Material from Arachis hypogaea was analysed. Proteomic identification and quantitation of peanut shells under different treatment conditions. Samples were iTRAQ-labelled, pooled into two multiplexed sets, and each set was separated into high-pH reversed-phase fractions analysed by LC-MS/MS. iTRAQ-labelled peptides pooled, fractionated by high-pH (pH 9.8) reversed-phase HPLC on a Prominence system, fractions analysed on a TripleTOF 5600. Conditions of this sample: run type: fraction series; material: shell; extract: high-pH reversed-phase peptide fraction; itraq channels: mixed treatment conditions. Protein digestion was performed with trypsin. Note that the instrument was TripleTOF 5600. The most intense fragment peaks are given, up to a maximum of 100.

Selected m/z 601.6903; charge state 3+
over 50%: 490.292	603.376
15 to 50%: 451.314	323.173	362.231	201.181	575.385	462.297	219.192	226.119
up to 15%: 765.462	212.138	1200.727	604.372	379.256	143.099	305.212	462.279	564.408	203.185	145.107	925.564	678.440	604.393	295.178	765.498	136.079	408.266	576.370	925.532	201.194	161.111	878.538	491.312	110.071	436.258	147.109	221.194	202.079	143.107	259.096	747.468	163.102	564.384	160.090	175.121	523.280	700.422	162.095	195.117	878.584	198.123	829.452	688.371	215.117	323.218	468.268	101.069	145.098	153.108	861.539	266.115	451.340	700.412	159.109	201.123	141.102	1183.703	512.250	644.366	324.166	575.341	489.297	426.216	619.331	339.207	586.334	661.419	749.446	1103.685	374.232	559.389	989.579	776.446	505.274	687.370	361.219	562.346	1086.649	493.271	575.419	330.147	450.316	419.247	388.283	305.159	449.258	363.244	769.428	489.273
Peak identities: 101.069 immonium Q, 198.123 internal PQ-CO, 201.123 internal IS, 202.079 internal SN, 226.119 internal PQ, 305.212 tag ion, 362.231 b1+, 374.232 y4-H2O++, 451.314 y1+, 462.297 a2+, 490.292 b2+, 523.280 internal PPQIS, 564.408 y2+, 575.385 a3+, 586.334 b3-NH3+, 603.376 b3+, 661.419 y3-NH3+, 678.440 y3+, 700.422 b4+, 747.468 y4-H2O+, 765.462 y4+, 861.539 y5-NH3+, 878.538 y5+, 925.532 b6+, 989.579 y6-NH3+, 1086.649 y7-NH3+, 1103.685 y7+, 1183.703 y8-NH3+, 1200.727 y8+
Top candidate: (+304.21)-GQIPPQISNLK(+304.21)
ID confidence: 99%
Next best: none in contention
PTMs: an iTRAQ 8-plex tag on the N-terminus and an iTRAQ 8-plex tag on K11; Precursor error: -21.3 ppm; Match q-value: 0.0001; Order taken from the database: P5-Q6